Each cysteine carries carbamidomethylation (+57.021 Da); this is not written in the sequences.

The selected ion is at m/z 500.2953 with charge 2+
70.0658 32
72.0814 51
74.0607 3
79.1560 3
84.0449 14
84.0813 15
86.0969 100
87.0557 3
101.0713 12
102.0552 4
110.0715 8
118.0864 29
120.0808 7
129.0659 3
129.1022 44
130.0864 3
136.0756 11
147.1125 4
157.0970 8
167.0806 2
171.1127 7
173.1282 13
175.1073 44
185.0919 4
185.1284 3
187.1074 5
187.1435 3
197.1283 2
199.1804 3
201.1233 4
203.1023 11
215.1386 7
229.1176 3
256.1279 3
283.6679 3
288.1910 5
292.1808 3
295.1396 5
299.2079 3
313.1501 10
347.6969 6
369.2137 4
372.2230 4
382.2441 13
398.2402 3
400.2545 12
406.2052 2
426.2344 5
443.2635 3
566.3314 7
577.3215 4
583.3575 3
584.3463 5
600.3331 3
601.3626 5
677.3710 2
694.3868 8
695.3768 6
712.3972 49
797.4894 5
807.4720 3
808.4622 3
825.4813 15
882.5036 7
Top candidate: KGLTPSQIGV
Reliability: very strong, 99%
Other possibilities: none
Molecular formula: C44H78N12O14
Calculated mass: 998.5760 Da
Error: +0.0 ppm
Explained intensity: 75%
Taxon: Homo sapiens
Measured neutral mass: 998.576 Da
What each peak is: Imm-P at 70.0658; Imm-V at 72.0814; Imm-T at 74.0607; Imm-Q-NH3 at 84.0449; Imm-K-NH3 at 84.0813; Imm-L/I at 86.0969; Imm-Q at 101.0713; y1 at 118.0864; y2-H2O at 157.0970; int PS-H2O at 167.0806; int GL at 171.1127; y2 at 175.1073; int PS at 185.0919; int LT-CO at 187.1435; int LT-H2O at 197.1283; int LT at 215.1386; b6-H2O^2+ at 283.6679; y3 at 288.1910; int PSQ-H2O at 295.1396; b3 at 299.2079; int PSQ at 313.1501; b7-H2O^2+ at 347.6969; int GLTP at 369.2137; b4-H2O at 382.2441; y4-H2O at 398.2402; b4 at 400.2545; int PSQI at 426.2344; b6-H2O at 566.3314; y6 at 600.3331; b7-H2O at 694.3868; b7-NH3 at 695.3768; b7 at 712.3972; a8 at 797.4894; b8-H2O at 807.4720; b8-NH3 at 808.4622; b8 at 825.4813; b9 at 882.5036

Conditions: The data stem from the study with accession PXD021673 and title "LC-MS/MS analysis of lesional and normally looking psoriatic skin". Sample organism: Homo sapiens. Conditions of this sample: material: healthy skin; clinical group: healthy volunteer. Digest: trypsin. The spectra come from Q Exactive, and fragmentation was by HCD.